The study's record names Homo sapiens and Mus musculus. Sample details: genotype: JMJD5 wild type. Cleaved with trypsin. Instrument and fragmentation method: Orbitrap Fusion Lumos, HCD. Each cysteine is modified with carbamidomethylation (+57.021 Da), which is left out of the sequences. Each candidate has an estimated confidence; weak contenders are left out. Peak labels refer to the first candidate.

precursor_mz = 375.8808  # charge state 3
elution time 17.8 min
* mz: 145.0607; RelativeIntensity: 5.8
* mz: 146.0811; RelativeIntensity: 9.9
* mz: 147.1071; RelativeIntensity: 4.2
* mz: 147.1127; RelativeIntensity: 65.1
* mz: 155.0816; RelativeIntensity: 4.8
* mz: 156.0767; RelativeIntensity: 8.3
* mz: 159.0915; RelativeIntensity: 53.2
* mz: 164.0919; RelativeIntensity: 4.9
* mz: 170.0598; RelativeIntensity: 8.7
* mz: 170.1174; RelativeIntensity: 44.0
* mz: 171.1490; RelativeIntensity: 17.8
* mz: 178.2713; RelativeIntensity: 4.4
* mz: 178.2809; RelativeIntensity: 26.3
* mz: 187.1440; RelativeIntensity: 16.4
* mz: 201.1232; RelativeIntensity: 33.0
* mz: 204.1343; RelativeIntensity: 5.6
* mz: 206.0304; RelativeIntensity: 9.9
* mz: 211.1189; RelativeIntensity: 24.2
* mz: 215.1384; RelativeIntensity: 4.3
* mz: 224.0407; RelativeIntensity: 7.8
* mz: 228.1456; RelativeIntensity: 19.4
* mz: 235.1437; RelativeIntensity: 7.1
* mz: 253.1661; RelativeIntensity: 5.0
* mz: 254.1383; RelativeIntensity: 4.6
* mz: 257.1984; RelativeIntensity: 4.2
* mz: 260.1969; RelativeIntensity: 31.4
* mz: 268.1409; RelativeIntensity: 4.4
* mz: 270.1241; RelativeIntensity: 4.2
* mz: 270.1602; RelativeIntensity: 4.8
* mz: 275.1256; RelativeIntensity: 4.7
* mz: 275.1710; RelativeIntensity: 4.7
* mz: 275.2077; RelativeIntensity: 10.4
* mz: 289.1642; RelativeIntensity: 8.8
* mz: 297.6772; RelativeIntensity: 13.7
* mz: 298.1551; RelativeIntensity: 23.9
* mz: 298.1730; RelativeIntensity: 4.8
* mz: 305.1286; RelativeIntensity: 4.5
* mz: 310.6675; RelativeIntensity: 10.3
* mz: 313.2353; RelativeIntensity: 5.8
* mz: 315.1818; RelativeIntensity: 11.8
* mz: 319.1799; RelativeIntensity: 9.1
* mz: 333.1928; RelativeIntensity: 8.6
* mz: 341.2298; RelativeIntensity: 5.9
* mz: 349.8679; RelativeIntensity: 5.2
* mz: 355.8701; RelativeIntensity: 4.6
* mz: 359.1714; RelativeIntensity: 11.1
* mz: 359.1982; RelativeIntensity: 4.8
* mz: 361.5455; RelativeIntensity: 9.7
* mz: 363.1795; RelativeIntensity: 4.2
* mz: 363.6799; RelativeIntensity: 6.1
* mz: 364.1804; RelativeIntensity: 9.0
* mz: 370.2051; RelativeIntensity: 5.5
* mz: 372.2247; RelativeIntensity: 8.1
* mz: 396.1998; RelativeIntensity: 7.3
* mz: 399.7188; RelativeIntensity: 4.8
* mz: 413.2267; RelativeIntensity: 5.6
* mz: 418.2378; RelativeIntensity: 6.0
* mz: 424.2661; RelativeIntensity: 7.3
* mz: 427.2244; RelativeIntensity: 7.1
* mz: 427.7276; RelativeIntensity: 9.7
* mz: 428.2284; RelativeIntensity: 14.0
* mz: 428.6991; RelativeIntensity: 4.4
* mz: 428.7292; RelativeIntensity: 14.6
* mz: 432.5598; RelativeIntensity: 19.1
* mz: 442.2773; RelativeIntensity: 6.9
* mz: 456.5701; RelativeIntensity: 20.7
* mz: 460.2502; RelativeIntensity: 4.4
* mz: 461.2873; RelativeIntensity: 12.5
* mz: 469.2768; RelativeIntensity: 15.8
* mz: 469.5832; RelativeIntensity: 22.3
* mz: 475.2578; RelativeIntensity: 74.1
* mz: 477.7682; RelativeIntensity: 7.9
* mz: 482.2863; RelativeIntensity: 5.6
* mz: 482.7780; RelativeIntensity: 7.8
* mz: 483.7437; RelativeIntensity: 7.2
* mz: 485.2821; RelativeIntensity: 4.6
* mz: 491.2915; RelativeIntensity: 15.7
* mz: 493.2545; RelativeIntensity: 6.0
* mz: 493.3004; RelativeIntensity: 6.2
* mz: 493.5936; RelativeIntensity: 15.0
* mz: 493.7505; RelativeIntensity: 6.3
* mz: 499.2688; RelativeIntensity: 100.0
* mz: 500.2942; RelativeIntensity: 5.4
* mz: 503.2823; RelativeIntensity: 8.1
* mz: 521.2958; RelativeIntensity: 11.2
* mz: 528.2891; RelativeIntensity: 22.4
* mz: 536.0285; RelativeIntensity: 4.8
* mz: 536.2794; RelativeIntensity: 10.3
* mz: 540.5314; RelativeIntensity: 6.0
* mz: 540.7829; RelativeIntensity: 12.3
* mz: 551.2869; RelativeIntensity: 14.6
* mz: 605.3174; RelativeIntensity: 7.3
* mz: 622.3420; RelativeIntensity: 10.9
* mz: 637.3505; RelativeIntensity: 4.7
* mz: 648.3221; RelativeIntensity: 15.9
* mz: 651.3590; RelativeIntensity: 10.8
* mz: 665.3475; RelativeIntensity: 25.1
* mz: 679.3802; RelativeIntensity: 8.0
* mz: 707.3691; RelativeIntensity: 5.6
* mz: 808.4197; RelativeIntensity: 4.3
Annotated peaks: [(147.1127, "y1"), (275.2077, "y2"), (461.2873, "y3"), (491.2915, "y7^2"), (145.0607, "b1"), (528.2891, "b4"), (665.3475, "b5"), (257.1984, "y2-18"), (482.7780, "y7-17^2"), (648.3221, "b5-17"), (500.2942, "a4"), (637.3505, "a5"), (370.2051, "p-17^3"), (159.0915, "imm W")]
Top candidate: (carb)-TLRNHWKK - very likely, 85%
Chemical formula: C50H80N18O12
Backbone bonds with an ion: 5 of 7
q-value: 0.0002
Neutral mass: 1124.621 Da
Residues the ladder does not order: L2-N4